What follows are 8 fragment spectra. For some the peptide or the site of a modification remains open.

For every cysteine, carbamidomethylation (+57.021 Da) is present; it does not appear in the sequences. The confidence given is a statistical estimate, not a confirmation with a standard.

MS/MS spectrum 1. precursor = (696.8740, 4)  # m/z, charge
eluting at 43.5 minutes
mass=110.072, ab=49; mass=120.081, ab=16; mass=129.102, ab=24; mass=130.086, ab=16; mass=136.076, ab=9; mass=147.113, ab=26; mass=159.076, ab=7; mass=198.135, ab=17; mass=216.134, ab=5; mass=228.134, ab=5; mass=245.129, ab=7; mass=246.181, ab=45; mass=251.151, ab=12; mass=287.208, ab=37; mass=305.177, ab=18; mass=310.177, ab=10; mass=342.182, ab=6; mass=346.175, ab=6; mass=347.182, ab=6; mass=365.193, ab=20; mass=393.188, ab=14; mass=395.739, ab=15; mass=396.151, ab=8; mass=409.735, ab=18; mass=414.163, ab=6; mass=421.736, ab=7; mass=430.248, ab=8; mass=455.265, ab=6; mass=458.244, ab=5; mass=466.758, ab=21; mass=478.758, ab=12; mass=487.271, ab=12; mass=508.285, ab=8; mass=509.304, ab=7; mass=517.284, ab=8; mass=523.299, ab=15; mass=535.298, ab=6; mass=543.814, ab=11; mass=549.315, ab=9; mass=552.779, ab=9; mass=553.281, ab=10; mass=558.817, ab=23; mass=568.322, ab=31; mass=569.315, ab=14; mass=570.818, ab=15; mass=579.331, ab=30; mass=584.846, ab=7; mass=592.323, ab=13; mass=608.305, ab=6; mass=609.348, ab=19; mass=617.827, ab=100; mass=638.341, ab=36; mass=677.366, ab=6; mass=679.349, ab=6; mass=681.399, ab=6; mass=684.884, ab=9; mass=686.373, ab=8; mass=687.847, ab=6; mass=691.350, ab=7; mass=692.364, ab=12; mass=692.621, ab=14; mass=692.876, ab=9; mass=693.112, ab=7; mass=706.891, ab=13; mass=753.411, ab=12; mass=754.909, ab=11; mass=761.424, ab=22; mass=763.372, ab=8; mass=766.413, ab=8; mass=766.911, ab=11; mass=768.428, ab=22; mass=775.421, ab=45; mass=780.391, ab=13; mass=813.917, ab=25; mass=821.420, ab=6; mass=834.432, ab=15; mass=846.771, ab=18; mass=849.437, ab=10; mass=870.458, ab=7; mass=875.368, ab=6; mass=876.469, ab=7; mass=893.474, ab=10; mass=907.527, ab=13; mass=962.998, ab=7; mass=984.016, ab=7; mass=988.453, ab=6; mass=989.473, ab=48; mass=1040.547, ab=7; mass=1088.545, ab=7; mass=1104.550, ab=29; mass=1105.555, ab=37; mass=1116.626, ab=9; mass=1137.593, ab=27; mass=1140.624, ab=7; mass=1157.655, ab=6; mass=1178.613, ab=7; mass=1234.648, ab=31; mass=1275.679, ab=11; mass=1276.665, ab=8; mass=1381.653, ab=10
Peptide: (+42.01)-RKPADLHNLAPGTHPPFLTFNGDVK
Confidence: 0.90
Precursor error: +5.8 ppm; Protein match: Chloride intracellular channel protein 5 (CLIC5, Q9NZA1); Location: 217-241; Species: Homo sapiens
Interpreted peaks:
Imm-H: 110.072
Imm-F: 120.081
y1-H2O: 129.102
y1-NH3: 130.086
y1: 147.113
y2: 246.181
internal PPF: 342.182
internal LHN: 365.193
internal PGTH: 393.188
b7-H2O++: 421.736
internal PPFL: 455.265
b8-H2O++: 478.758
b9-H2O++: 535.298
b10-H2O++: 570.818
b5-H2O: 592.323
y11++: 617.827
parent-H2O++++: 692.364
b14-H2O++: 766.911
y7: 780.391
y15++: 813.917
y16++: 849.437
y8: 893.474
y18++: 962.998
y9: 1040.547
y10: 1137.593
b10-H2O: 1140.624
y11: 1234.648

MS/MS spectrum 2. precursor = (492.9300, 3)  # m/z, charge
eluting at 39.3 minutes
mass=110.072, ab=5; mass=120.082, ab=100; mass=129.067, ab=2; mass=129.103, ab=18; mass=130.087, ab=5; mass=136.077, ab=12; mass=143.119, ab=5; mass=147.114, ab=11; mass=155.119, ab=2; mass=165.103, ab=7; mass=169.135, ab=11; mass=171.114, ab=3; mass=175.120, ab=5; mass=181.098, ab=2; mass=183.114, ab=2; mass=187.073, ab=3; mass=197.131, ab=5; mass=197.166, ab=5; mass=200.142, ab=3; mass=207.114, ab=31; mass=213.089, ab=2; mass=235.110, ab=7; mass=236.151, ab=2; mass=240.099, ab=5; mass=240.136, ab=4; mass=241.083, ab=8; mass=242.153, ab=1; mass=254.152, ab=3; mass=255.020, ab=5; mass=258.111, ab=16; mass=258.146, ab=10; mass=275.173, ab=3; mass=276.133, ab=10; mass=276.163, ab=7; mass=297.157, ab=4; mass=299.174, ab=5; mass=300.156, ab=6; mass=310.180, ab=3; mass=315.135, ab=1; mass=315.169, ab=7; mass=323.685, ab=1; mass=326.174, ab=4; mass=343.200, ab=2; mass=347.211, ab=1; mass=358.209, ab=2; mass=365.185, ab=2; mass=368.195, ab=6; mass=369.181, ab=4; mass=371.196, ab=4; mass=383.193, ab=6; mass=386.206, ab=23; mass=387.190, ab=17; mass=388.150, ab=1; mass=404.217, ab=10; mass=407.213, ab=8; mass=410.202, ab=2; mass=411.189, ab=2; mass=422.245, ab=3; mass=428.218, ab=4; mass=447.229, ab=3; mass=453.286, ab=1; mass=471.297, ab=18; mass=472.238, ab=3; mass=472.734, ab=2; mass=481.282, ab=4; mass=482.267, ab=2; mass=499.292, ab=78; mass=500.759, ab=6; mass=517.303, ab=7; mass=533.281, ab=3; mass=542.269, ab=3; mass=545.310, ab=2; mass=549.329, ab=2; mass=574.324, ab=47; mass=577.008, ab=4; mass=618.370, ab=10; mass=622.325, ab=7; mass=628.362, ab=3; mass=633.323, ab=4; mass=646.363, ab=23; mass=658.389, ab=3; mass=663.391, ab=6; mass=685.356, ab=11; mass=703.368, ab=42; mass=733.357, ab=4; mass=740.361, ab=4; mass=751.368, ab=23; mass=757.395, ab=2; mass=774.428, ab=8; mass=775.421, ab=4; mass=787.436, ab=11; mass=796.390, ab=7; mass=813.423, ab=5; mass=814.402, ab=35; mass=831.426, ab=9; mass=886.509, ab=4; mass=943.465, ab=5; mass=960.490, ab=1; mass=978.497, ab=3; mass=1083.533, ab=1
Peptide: KADAIFQEGIQQ(+0.98)K
Confidence: 0.85
Not ruled out: KADAIFQEGIQ(+0.98)QK (confidence 0.15)
Precursor error: +4.2 ppm; Protein match: Mitotic checkpoint serine/threonine-protein kinase BUB1 beta (BUB1B, O60566); Location: 170-182; Species: Homo sapiens
Interpreted peaks, taking the likeliest candidate:
Imm-F: 120.082
y1-H2O: 129.103
y1-NH3: 130.087
internal GI-CO: 143.119
y1: 147.114
internal GI: 171.114
b2-NH3: 183.114
internal AD: 187.073
b2: 200.142
internal QE-H2O: 240.099
internal IQ: 242.153
internal QE: 258.111
y2-H2O: 258.146
b3-H2O: 297.157
internal GIQ: 299.174
internal DAI: 300.156
internal QEG: 315.135
b3: 315.169
b6++: 323.685
a4: 358.209
b4-H2O: 368.195
b4-NH3: 369.181
internal IQQ(+0.98): 371.196
b4: 386.206
y3-NH3: 387.190
y3: 404.217
y7-H2O++: 407.213
internal QEGI: 428.218
internal DAIF: 447.229
a5: 471.297
b9-NH3++: 472.238
b5-H2O: 481.282
b5-NH3: 482.267
b5: 499.292
y4: 517.303
y5: 574.324
a6: 618.370
b6: 646.363
y6-H2O: 685.356
y6: 703.368
b7-NH3: 757.395
b7: 774.428
y7-H2O: 813.423
y7-NH3: 814.402
y7: 831.426
b9-NH3: 943.465
b9: 960.490
y8: 978.497

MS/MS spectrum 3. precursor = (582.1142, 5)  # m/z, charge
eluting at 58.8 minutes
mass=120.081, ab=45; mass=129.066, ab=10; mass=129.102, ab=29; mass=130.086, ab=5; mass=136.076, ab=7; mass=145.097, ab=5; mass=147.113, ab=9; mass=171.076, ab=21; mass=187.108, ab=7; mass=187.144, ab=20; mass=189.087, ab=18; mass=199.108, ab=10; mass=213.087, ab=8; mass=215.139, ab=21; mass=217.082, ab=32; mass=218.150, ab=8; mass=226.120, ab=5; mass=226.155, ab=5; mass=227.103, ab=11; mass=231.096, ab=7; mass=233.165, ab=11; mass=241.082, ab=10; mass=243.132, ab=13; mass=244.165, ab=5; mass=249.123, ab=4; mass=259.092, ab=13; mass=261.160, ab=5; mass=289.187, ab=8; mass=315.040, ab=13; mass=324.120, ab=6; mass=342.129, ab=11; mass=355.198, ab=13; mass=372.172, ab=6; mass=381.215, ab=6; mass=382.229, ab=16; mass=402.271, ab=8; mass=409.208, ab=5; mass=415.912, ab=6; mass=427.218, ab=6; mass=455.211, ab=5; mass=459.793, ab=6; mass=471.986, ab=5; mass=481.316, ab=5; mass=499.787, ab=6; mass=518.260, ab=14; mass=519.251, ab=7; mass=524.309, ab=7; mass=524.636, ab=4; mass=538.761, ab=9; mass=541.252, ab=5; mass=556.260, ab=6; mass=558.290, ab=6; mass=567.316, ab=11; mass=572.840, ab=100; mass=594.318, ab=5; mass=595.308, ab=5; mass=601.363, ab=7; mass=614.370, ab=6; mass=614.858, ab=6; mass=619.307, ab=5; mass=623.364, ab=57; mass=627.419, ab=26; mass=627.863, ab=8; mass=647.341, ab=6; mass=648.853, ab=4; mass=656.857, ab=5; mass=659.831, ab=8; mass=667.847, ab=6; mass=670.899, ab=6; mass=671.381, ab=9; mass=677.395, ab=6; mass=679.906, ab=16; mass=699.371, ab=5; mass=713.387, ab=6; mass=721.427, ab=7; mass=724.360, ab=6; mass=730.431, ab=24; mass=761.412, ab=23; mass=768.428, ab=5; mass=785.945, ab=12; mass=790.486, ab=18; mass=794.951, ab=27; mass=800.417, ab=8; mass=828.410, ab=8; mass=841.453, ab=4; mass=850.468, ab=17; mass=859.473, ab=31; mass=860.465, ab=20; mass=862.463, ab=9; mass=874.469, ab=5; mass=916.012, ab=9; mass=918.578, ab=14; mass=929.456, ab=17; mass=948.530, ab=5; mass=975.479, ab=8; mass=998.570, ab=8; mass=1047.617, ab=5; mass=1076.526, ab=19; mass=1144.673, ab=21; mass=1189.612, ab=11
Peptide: TDVNKIEEFLEETLTPEKYPKLAAK
Confidence: 0.99
Precursor error: +0.7 ppm; Protein match: Chloride intracellular channel protein 5 (CLIC5, Q9NZA1); Location: 242-266; Species: Homo sapiens
Interpreted peaks:
Imm-F: 120.081
y1-H2O: 129.102
y1-NH3: 130.086
Imm-Y: 136.076
y3++: 145.097
y1: 147.113
internal TL-CO: 187.144
a2: 189.087
internal TP: 199.108
internal ET-H2O: 213.087
internal TL: 215.139
b2: 217.082
y2: 218.150
internal PK: 226.155
internal PE: 227.103
internal ET: 231.096
internal FL-CO: 233.165
internal EE-H2O: 241.082
internal IE: 243.132
internal EE: 259.092
internal FL: 261.160
y3: 289.187
internal PEK: 355.198
y10+++: 382.229
y4: 402.271
y11+++: 415.912
y8++: 459.793
internal PKLAA: 481.316
internal PEKY: 518.260
y9++: 524.309
b9++: 538.761
b5: 558.290
y10++: 572.840
b10++: 595.308
y11++: 623.364
y6: 627.419
b11++: 659.831
y12-H2O++: 670.899
y12++: 679.906
y13-H2O++: 721.427
y13++: 730.431
y14-H2O++: 785.945
y7: 790.486
y14++: 794.951
b7: 800.417
y15-H2O++: 850.468
y15++: 859.473
y16++: 916.012
y8: 918.578
b8: 929.456
y9: 1047.617
b9: 1076.526
y10: 1144.673
b10: 1189.612

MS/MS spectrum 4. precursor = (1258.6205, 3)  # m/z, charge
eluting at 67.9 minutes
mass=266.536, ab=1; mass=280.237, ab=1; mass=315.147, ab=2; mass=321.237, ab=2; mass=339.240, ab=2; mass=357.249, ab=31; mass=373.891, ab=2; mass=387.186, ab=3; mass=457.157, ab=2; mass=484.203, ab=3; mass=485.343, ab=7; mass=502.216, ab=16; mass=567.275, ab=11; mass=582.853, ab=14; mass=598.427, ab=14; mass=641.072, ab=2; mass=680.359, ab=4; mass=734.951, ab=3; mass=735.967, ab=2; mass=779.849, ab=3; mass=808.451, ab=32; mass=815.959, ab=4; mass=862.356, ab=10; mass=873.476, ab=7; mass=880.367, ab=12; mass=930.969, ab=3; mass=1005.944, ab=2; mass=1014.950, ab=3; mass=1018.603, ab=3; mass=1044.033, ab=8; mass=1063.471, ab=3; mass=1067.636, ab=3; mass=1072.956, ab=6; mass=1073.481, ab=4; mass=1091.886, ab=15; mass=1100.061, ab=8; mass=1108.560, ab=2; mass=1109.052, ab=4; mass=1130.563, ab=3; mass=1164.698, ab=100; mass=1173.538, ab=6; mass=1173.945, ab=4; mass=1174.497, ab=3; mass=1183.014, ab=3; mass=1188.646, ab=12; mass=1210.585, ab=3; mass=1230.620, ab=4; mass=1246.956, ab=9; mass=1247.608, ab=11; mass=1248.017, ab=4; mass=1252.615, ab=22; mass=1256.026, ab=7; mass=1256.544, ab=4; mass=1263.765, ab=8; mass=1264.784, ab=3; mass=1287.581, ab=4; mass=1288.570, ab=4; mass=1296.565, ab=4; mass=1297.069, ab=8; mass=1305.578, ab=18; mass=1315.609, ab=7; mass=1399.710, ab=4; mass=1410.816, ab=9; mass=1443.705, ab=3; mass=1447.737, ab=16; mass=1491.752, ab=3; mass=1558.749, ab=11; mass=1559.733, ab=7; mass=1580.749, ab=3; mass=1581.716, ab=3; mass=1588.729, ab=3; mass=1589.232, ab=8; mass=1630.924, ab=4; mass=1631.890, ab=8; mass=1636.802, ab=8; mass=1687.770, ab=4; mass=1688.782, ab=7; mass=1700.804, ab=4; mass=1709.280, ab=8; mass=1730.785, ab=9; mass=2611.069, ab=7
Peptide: EKEN(+0.98)GFSSPPQIKDEPEDDGYFVPPKEDIKPLK
Confidence: 0.99
Precursor error: +1.0 ppm; Protein match: DNA topoisomerase 1 (TOP1, P11387); Location: 105-137; Species: Homo sapiens
Interpreted peaks:
y3-H2O: 339.240
y3: 357.249
b3: 387.186
internal PEDD: 457.157
b4-H2O: 484.203
y4: 485.343
b4: 502.216
internal PPKED: 567.275
y10++: 582.853
y5: 598.427
internal PPKEDI: 680.359
y14++: 815.959
b8-H2O: 862.356
y15++: 873.476
b8: 880.367
b18-H2O++: 1005.944
b18++: 1014.950
y18++: 1044.033
b19-H2O++: 1063.471
y9: 1067.636
y19++: 1108.560
y19++ iso1: 1109.052
y10: 1164.698
parent-H2O+++: 1252.615
b22++: 1256.026
y11: 1263.765
b23-H2O++: 1296.565
b23-NH3++: 1297.069
b23++: 1305.578
b12: 1315.609
y12: 1410.816
b13: 1443.705
y25++: 1447.737
b14: 1558.749
b28++: 1588.729
b28++ iso1: 1589.232
y14: 1630.924
y29++: 1636.802
b15: 1687.770
b15 iso1: 1688.782
b30-NH3++: 1700.804
b30++: 1709.280

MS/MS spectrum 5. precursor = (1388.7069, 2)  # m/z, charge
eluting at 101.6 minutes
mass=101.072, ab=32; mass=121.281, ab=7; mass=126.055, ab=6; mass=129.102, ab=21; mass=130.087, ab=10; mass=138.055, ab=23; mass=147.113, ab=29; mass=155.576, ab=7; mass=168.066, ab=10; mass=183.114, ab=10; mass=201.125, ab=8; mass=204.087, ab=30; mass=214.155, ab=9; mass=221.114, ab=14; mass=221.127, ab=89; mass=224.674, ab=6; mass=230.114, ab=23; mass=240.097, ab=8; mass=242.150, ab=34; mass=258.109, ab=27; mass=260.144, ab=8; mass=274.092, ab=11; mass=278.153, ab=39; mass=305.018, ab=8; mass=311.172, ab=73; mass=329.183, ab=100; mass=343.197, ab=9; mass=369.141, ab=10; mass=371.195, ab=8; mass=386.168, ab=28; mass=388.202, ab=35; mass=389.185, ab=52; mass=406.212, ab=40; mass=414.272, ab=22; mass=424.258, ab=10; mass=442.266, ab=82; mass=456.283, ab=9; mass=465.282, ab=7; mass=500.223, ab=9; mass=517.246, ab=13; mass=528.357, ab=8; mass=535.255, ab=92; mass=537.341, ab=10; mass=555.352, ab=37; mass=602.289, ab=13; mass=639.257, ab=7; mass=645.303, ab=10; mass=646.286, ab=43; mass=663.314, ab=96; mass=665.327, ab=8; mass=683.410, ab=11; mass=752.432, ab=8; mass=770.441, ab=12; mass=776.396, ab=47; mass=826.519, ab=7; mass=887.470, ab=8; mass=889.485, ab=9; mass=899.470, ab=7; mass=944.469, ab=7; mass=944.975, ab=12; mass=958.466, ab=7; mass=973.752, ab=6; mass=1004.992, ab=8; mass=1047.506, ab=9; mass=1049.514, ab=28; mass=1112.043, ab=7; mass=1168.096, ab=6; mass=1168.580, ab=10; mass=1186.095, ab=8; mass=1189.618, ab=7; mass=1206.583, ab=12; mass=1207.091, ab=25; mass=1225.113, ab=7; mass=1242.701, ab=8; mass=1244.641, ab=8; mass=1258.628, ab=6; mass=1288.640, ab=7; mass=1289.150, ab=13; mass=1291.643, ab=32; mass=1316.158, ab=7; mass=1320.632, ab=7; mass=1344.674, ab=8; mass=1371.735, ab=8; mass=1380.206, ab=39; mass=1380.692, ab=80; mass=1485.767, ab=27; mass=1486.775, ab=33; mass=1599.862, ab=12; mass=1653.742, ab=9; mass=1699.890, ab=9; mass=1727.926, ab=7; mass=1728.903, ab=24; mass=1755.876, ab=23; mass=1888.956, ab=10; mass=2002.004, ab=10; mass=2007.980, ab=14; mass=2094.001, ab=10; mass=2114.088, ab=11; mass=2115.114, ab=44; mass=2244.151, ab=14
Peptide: VTQILQSPAFREDLECLIQEQMK
Confidence: 0.99
Precursor error: +2.1 ppm; Protein match: Gamma-adducin (ADD3, Q9UEY8); Location: 58-80; Species: Homo sapiens
Interpreted peaks:
Imm-Q: 101.072
y1-H2O: 129.102
y1-NH3: 130.087
y1: 147.113
b2-H2O: 183.114
b2: 201.125
internal QI-CO: 214.155
internal TQ: 230.114
internal QE-H2O: 240.097
internal QI: 242.150
internal QE: 258.109
y2-H2O: 260.144
y2: 278.153
b3-H2O: 311.172
b3: 329.183
internal TQI: 343.197
internal IQE: 371.195
internal QEQ: 386.168
y3-H2O: 388.202
y3-NH3: 389.185
y3: 406.212
a4: 414.272
b4-H2O: 424.258
b4: 442.266
internal TQIL: 456.283
y4-H2O: 517.246
y4: 535.255
b5-H2O: 537.341
b5: 555.352
y5-H2O: 645.303
y5-NH3: 646.286
y5: 663.314
b6: 683.410
b7-H2O: 752.432
b7: 770.441
y6: 776.396
y7: 889.485
b16++: 944.469
b16++ iso1: 944.975
y17++: 1047.506
y8: 1049.514
b20++: 1186.095
y21++: 1288.640
y21++ iso1: 1289.150
y10: 1291.643
parent-NH3++: 1380.206
b13: 1485.767
b13 iso1: 1486.775
y17: 2094.001
b18: 2114.088

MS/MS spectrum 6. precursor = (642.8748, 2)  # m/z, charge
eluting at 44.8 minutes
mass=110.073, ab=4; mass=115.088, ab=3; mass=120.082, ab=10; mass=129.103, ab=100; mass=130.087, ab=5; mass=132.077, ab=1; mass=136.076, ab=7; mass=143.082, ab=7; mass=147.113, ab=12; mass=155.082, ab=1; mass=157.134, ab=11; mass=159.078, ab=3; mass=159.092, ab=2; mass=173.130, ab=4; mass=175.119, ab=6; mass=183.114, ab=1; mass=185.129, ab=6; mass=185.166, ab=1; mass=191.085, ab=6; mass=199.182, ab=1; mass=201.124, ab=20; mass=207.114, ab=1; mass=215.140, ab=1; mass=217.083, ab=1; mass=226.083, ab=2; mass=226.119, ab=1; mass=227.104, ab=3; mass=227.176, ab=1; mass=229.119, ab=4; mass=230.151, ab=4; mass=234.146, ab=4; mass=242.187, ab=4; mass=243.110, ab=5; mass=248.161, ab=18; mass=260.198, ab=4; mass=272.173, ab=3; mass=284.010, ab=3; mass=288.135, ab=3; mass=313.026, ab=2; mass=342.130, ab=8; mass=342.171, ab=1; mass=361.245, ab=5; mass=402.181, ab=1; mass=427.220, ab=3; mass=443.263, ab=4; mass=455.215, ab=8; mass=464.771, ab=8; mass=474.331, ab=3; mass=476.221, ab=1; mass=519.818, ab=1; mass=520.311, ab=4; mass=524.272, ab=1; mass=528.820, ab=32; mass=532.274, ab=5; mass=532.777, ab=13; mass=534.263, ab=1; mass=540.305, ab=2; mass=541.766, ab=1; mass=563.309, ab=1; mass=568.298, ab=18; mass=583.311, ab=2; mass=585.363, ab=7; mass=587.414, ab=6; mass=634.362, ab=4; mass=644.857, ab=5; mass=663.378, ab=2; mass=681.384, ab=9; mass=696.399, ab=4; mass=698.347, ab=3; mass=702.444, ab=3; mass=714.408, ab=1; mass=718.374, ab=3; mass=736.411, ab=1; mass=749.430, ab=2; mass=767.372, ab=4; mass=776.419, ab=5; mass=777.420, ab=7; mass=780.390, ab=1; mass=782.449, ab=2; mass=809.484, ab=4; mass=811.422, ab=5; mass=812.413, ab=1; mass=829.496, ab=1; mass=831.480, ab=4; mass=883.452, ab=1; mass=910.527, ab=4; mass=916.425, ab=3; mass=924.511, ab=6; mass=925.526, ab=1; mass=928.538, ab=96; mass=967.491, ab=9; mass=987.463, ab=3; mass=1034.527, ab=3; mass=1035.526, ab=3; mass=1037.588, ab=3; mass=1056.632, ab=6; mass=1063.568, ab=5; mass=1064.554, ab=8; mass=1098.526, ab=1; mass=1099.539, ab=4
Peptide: DIKPEN(+0.98)ILITK
Confidence: 0.99
Precursor error: +1.1 ppm; Protein match: Cyclin-dependent kinase-like 4 (CDKL4, Q5MAI5); Location: 126-136; Species: Homo sapiens
Interpreted peaks:
y1-H2O: 129.103
y1-NH3: 130.087
y1: 147.113
internal IL-CO: 199.182
a2: 201.124
internal IT: 215.140
internal PE: 227.104
internal IL: 227.176
b2: 229.119
y2-H2O: 230.151
internal IK: 242.187
y2: 248.161
internal PEN(+0.98): 342.130
y3: 361.245
internal PEN(+0.98)I: 455.215
y8++: 464.771
y4: 474.331
y9-H2O++: 519.818
y9-NH3++: 520.311
y9++: 528.820
internal PEN(+0.98)IL: 568.298
b5: 583.311
y10++: 585.363
y5: 587.414
parent-NH3++: 634.362
internal PEN(+0.98)ILI: 681.384
y6: 702.444
b7: 811.422
y7: 831.480
y8-H2O: 910.527
b8: 924.511
y8: 928.538
b9: 1037.588
y9: 1056.632

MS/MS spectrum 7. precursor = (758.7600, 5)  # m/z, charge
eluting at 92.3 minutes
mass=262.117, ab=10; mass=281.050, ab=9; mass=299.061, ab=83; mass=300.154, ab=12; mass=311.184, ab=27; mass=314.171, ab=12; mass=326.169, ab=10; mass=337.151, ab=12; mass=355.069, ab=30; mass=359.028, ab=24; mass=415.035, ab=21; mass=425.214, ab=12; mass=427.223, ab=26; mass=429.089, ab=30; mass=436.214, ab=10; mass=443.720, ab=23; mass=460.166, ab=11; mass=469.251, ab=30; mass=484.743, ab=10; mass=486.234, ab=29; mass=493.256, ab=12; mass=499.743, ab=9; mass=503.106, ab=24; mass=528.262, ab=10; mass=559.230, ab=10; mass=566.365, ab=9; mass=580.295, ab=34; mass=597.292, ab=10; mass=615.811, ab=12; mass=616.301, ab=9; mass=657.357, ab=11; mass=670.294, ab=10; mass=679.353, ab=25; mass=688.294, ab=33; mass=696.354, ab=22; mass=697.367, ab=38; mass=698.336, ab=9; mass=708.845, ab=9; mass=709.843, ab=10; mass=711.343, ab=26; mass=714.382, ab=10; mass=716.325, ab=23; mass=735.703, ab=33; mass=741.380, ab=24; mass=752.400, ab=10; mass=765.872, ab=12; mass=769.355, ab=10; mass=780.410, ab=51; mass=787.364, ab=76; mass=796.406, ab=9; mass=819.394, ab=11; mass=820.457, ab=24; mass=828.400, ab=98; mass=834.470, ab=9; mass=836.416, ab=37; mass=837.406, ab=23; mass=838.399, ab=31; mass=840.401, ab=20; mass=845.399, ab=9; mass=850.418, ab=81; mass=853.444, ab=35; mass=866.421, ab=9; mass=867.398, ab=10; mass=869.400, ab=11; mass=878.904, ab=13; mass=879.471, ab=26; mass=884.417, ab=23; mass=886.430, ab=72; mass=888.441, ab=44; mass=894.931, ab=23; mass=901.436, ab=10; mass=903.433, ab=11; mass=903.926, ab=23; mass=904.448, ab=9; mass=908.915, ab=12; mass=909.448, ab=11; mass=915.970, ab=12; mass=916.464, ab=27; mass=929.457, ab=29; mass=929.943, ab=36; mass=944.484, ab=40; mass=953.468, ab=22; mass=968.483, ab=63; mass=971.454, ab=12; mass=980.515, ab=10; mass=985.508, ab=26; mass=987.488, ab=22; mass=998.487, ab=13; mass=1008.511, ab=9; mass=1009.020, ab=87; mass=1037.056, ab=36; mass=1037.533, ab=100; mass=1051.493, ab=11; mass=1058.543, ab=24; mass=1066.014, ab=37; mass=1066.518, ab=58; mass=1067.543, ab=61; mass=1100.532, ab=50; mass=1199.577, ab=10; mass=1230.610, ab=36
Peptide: TPEVTCVVVDVSQEDPEVQFNWYVDGVEVHNAK as its M+1 isotope
Confidence: 0.40
Not ruled out: TPEVTCVVVDVSQEDPEVQ(+0.98)FNWYVDGVEVHNAK (confidence 0.30); TPEVTCVVVDVSQ(+0.98)EDPEVQFNWYVDGVEVHNAK (confidence 0.10)
Protein match: Immunoglobulin heavy constant gamma 4 (IGHG4, P01861); Location: 136-168; Species: Homo sapiens
Interpreted peaks, taking the likeliest candidate:
a3: 300.154
internal VVD: 314.171
internal PEV: 326.169
b4: 427.223
internal SQED: 460.166
y4: 469.251
y9++: 484.743
b5: 528.262
y11++: 615.811
b6-H2O: 670.294
y6-H2O: 679.353
b6: 688.294
y6: 697.367
y12++: 708.845
y13++: 765.872
b7-H2O: 769.355
b7: 787.364
y8-NH3: 836.416
y8: 853.444
b8: 886.430
y15-NH3++: 894.931
y15++: 903.433
y9: 968.483
b9: 985.508
y18++: 1066.014
y18++ iso1: 1066.518
y10: 1067.543
b10: 1100.532
b11: 1199.577
y11: 1230.610

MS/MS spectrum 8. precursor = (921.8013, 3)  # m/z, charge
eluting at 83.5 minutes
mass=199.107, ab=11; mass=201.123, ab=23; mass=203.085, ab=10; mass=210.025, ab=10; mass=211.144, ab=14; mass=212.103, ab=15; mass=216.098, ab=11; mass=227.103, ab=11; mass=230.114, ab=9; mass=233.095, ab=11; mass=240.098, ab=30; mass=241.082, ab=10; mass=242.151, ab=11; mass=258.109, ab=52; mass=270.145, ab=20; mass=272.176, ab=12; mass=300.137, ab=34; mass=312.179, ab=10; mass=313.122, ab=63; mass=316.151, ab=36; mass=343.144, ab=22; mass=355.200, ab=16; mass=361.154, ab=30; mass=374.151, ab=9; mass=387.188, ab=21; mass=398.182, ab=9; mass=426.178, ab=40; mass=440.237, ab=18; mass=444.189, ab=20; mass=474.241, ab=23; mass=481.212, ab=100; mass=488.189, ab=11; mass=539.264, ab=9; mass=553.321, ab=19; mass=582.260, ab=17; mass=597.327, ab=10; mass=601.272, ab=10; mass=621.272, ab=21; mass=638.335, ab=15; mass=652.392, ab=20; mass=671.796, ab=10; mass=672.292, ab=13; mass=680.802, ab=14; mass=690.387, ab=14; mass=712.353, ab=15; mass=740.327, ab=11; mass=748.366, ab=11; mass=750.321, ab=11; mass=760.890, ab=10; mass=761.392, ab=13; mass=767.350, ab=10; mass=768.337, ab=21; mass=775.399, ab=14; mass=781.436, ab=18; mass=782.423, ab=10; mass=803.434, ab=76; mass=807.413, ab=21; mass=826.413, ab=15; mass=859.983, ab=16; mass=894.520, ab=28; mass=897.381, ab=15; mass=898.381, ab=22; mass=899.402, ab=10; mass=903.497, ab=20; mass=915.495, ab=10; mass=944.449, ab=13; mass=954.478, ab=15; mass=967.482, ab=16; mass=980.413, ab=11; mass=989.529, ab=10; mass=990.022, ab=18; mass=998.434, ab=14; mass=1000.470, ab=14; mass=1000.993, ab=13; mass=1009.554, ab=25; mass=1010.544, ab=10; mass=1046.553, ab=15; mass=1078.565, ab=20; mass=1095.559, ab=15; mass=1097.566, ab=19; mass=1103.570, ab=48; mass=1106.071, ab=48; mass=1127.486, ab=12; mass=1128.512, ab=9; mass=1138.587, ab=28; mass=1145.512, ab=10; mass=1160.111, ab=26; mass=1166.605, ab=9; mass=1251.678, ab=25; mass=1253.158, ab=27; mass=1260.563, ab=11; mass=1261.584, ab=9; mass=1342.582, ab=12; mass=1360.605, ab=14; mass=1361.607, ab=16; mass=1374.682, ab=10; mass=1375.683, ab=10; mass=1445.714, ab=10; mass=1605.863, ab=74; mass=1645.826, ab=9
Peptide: EQWLNNMQIPEKLEDLEVIQHR as its M+1 isotope
Confidence: 0.90
Protein match: Spectrin beta chain, non-erythrocytic 1 (SPTBN1, Q01082); Location: 869-890; Species: Homo sapiens
Interpreted peaks:
a2: 230.114
b2-H2O: 240.098
b2-NH3: 241.082
b2: 258.109
y2: 312.179
internal PEK: 355.200
internal NMQ: 374.151
b3-H2O: 426.178
y3: 440.237
b3: 444.189
b4-H2O: 539.264
y4: 553.321
internal PEKLE: 597.327
y5: 652.392
y11++: 690.387
internal PEKLED: 712.353
b6-H2O: 767.350
b6-NH3: 768.337
y6: 781.436
y13++: 803.434
y14++: 859.983
y7: 894.520
b7-H2O: 898.381
y15-NH3++: 915.495
y16++: 989.529
y16++ iso1: 990.022
y8: 1009.554
y17++: 1046.553
y18++: 1103.570
y9: 1138.587
y19++: 1160.111
y10: 1251.678
y20++: 1253.158
y13: 1605.863

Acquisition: The analysed material came from Homo sapiens. Digestion: trypsin. The experiment used HCD for fragmentation.